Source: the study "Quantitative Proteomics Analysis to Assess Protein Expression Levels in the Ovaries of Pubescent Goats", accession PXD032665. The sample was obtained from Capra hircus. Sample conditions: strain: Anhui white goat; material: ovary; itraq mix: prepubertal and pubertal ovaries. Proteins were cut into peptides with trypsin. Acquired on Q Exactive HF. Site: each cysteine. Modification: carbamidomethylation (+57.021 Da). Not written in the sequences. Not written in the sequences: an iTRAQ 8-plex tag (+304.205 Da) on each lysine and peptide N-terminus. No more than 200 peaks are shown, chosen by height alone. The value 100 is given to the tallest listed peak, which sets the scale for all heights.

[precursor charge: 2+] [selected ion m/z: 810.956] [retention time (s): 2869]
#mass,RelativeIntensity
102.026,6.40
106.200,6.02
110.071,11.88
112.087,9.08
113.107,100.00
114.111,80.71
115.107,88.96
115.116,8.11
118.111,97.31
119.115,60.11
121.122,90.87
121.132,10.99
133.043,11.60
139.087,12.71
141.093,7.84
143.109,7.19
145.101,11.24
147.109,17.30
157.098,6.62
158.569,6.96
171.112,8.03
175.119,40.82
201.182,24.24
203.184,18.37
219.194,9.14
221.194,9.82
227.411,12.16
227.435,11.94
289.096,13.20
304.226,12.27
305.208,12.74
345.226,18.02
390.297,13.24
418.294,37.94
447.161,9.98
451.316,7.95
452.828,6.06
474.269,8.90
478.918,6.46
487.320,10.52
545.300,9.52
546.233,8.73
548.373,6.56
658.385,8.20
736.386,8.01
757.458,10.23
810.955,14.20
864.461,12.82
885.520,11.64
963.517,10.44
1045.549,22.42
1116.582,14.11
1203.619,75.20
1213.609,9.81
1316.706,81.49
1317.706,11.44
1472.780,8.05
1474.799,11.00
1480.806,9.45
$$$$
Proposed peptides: {"ISACQVIAEAVR": 0.99}
Chemical formula: C62[13C]7H121N20[15N]O21S
Bond coverage: 10 of 11
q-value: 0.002
Source protein: T-complex protein 1 subunit eta (CCT7, A0A8C2XYB5)
Organism: Capra hircus
Precursor neutral mass: 1619.897 Da
Peptide ends: one end was not made by the enzyme
Fragment annotation:
m/z 112.087: imm(R-NH3)
m/z 113.107: reporter ion
m/z 114.111: reporter ion
m/z 115.107: reporter ion
m/z 115.116: reporter ion
m/z 118.111: reporter ion
m/z 119.115: reporter ion
m/z 121.122: reporter ion
m/z 133.043: imm(C(cam))
m/z 171.112: AV internal
m/z 175.119: y1
m/z 289.096: CQ internal
m/z 345.226: y3
m/z 390.297: a1
m/z 418.294: b1
m/z 474.269: y4
m/z 487.320: b2-H2O
m/z 545.300: y5
m/z 548.373: a3
m/z 658.385: y6
m/z 736.386: b4
m/z 757.458: y7
m/z 810.955: precursor(2+)
m/z 864.461: b5
m/z 885.520: y8
m/z 963.517: b6
m/z 1045.549: y9
m/z 1116.582: y10
m/z 1203.619: y11